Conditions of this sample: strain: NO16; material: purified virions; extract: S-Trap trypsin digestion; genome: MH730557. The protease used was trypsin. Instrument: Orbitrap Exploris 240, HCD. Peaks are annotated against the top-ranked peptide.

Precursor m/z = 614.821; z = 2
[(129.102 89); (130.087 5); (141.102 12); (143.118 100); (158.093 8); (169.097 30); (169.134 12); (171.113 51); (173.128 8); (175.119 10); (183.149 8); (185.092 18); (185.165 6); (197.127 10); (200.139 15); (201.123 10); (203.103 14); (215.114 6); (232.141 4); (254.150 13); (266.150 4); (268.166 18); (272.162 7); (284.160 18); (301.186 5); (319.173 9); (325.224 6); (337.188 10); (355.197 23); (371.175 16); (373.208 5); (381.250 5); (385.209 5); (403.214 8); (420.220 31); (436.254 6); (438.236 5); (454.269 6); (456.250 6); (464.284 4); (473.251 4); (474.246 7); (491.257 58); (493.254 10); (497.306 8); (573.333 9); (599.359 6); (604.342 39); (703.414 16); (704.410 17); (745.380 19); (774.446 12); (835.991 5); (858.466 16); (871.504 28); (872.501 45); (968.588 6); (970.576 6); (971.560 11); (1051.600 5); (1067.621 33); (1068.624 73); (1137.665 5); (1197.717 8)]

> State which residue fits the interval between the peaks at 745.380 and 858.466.
The gap is 113.086, which matches leucine or isoleucine (L/I), residue mass 113.084.

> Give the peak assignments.
158.093: y1-NH3, 175.119: y1, 371.175: b3, 456.250: y4-H2O, 573.333: y5, 745.380: y7, 858.466: y8, 971.560: y9, 1068.624: y10

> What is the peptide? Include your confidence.
C(cam)PIIGDVAEVR
How sure: very strong
Other contenders: none close

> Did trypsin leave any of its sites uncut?
Zero missed sites.

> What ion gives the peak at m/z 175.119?
It is y1 at m/z 175.119: the last residue (R), charge 1+.

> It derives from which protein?
Uncharacterized protein (EAY07_15875, A0ABD4KPR7, Vibrio anguillarum), residues 11 to 21 (not unique: other genes encoding it, 1).

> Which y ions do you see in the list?
y1, y5, y7, y8, y9 and y10.